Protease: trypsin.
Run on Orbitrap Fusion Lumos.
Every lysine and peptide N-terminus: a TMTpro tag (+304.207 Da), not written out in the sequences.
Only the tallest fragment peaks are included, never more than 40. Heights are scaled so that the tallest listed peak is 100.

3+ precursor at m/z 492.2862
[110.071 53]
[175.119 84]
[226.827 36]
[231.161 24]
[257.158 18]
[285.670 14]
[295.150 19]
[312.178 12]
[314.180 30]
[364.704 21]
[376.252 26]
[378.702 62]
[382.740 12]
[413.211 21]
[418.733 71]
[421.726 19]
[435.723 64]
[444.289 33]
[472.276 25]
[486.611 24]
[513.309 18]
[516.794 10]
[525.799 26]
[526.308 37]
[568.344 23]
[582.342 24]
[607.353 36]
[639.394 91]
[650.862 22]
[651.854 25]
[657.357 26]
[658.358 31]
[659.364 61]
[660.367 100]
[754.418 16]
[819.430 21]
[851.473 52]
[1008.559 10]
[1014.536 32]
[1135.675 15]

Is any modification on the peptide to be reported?
None.

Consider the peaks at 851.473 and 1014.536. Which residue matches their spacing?
The peaks are 163.063 apart, matching tyrosine (Y) with residue mass 163.063.

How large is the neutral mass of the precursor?
The m/z less the proton mass (1.00728), all multiplied by 3, is 1473.837 Da.

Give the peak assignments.
639.394 y5
175.119 y1
418.733 b4^2
110.071 H immonium
851.473 y7
526.308 y4
607.353 b2-NH3
1014.536 y8
525.799 b6^2
582.342 b7^2
231.161 b1^2
486.611 precursor-NH3^3
819.430 b4-NH3
295.150 y2-NH3
754.418 y6
312.178 y2
516.794 b6-H2O^2

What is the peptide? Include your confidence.
RYPDLTLHR
P(correct): 0.99
Competing matches: none in contention

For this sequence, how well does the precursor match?
m/z (calc) = 492.2865; error = -0.6 ppm.

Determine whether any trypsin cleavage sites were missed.
1, namely after R1.